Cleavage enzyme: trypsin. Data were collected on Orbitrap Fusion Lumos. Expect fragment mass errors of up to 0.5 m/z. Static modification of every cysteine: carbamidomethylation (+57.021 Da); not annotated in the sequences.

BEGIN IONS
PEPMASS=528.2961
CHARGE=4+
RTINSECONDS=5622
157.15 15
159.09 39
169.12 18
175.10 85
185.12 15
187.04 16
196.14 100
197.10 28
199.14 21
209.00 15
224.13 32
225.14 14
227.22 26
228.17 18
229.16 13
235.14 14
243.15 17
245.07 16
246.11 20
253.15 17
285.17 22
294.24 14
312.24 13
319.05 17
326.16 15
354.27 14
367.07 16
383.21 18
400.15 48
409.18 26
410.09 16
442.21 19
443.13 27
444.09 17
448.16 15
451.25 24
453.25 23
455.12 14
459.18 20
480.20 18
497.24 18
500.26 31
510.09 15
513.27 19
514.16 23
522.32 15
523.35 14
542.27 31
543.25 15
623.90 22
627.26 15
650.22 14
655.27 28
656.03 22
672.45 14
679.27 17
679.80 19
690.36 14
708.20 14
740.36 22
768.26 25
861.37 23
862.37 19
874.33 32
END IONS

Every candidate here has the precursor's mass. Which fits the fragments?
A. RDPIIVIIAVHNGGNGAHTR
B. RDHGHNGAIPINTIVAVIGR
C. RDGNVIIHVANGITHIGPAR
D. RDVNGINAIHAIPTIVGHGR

Select C (RDGNVIIHVANGITHIGPAR). The counts of b and y ions that match are 7 for A, 5 for B, 14 for C and 8 for D.

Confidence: high
Fragment assignments: 175.10 [y1], 246.11 [y2], 400.15 [y4], 513.27 [y5], 650.22 [y6], 443.13 [b4], 542.27 [b5], 655.27 [b6], 453.25 [b8++], 623.90 [b12++], 514.16 [a5], 627.26 [a6], 740.36 [a7], 326.16 [y3-NH3 or y6++]